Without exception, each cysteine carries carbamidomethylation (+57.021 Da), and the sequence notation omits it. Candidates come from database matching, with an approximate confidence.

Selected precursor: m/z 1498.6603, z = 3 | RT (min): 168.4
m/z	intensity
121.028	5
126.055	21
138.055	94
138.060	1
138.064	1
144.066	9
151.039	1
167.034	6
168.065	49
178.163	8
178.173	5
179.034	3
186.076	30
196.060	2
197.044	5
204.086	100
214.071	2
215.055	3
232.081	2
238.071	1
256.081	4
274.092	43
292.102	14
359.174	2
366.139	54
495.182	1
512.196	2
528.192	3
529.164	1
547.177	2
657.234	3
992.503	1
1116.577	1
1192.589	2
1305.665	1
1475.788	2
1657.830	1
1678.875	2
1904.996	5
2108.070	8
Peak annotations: 204.086 oxonium HexNAc | 138.055 oxonium HexNAc fragment | 366.139 oxonium HexHexNAc | 168.065 oxonium HexNAc-2H2O | 186.076 oxonium HexNAc-H2O | 144.066 oxonium HexNAc fragment | 2108.070 Y1 | 1904.996 Y0 | 528.192 oxonium Hex2HexNAc | 512.196 oxonium HexHexNAcFuc | 359.174 b3 | 1475.788 y12 | 1116.577 b10 | 1657.830 b14
Candidates:
* LMNAPLYLAEWQNITK carrying about 2588 Da of N-glycan of unsettled composition, taking the precursor as the M+1 isotope peak [probable]
Precursor neutral mass: 4492.959 Da

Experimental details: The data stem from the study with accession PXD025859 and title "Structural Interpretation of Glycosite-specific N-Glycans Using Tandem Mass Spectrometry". The sample: organism: Mus musculus; material: brain; treatment: untreated; extract: C18 desalting, MAX then HILIC glycopeptide enrichment. The digestion used trypsin. Spectra from Orbitrap Fusion Lumos, fragmentation method HCD.